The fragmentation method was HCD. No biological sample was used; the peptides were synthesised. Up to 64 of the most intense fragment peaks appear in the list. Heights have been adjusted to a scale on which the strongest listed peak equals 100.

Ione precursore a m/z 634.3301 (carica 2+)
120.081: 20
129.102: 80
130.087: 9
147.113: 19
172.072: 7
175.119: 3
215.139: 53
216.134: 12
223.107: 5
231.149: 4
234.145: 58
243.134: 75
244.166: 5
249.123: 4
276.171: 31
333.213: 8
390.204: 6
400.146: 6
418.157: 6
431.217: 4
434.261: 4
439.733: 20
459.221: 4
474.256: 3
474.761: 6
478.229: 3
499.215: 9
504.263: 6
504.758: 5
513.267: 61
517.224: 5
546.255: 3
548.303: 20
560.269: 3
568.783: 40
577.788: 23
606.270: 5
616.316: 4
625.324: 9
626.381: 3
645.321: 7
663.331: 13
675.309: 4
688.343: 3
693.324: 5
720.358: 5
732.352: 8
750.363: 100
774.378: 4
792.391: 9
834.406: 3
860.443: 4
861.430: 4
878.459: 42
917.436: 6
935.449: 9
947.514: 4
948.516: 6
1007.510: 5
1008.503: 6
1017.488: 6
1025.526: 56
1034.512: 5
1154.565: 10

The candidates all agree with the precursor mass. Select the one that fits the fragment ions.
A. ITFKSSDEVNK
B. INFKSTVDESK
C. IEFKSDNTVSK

C; IEFKSDNTVSK. Matched ions (b and y): 7 for A, 5 for B and 19 for C.

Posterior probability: 0.99
Explained peaks: 120.08 (imm F), 129.10 (y1-H2O), 130.09 (y1-NH3), 147.11 (y1), 215.14 (a2), 216.13 (y2-H2O), 234.15 (y2), 243.13 (b2), 276.17 (internal FK), 333.21 (y3), 390.20 (b3), 418.16 (internal SDNT), 431.22 (y8-NH3++), 434.26 (y4), 439.73 (y8++), 459.22 (b8-H2O++), 478.23 (internal FKSD), 504.26 (y9-H2O++), 504.76 (y9-NH3++), 513.27 (y9++), 548.30 (y5), 568.78 (y10-H2O++), 577.79 (y10++), 625.32 (prec-H2O++), 645.32 (y6-H2O), 663.33 (y6), 720.36 (b6), 732.35 (y7-H2O), 750.36 (y7), 834.41 (b7), 860.44 (y8-H2O), 861.43 (y8-NH3), 878.46 (y8), 917.44 (b8-H2O), 935.45 (b8), 1007.51 (y9-H2O), 1008.50 (y9-NH3), 1017.49 (b9-NH3), 1025.53 (y9), 1034.51 (b9), 1154.57 (y10)